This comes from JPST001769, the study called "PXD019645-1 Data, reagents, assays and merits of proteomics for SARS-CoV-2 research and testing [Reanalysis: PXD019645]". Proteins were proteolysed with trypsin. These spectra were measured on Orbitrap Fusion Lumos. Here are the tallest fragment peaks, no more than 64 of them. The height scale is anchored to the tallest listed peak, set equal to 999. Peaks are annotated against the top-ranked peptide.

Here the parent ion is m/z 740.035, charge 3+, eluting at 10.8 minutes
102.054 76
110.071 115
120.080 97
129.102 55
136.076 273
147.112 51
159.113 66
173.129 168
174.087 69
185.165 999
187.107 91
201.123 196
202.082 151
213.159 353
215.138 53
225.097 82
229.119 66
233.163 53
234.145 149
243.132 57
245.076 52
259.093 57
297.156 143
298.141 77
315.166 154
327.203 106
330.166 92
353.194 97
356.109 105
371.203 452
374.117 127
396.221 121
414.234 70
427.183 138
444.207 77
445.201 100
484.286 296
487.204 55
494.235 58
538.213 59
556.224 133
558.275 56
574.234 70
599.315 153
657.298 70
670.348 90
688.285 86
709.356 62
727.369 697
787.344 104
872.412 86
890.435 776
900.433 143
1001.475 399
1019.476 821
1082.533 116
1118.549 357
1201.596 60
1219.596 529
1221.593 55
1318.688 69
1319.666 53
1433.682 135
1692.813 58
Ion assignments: [(185.165, "a_2"), (1019.476, "y_9"), (890.435, "y_8"), (727.369, "y_7"), (1219.596, "y_11"), (371.203, "y_3"), (1001.475, "y_9-H2O"), (1118.549, "y_10"), (213.159, "b_2"), (484.286, "y_4"), (136.076, "Imm-Y"), (201.123, "internal SI"), (173.129, "internal SI-CO"), (315.166, "internal NSI"), (599.315, "y_5"), (202.082, "internal NS"), (234.145, "y_2"), (900.433, "b_8"), (297.156, "internal NSI-H2O"), (1433.682, "y_13"), (374.117, "internal EED"), (396.221, "b_4-H2O"), (1082.533, "b_10-H2O"), (110.071, "Imm-H"), (327.203, "b_3"), (356.109, "internal EED-H2O"), (353.194, "y_3-H2O"), (330.166, "internal SIE"), (670.348, "y_6"), (872.412, "y_8-H2O"), (225.097, "internal HS"), (444.207, "internal NSIE"), (102.054, "Imm-E"), (414.234, "b_4"), (174.087, "internal NS-CO"), (229.119, "internal VE"), (709.356, "y_7-H2O"), (1201.596, "y_11-H2O"), (259.093, "internal EE"), (243.132, "internal IE"), (487.204, "internal IEED"), (129.102, "y_1-H2O"), (215.138, "internal IE-CO"), (245.076, "internal ED"), (147.112, "y_1")]
Peptide: LVNSIEEDVTVEYGADIHSK 0.99
PTMs: none; Monoisotopic mass: 2217.0801 Da; Matched intensity: 86%; Cleavages seen: 16 of 19; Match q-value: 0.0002; Neutral mass: 2217.083 Da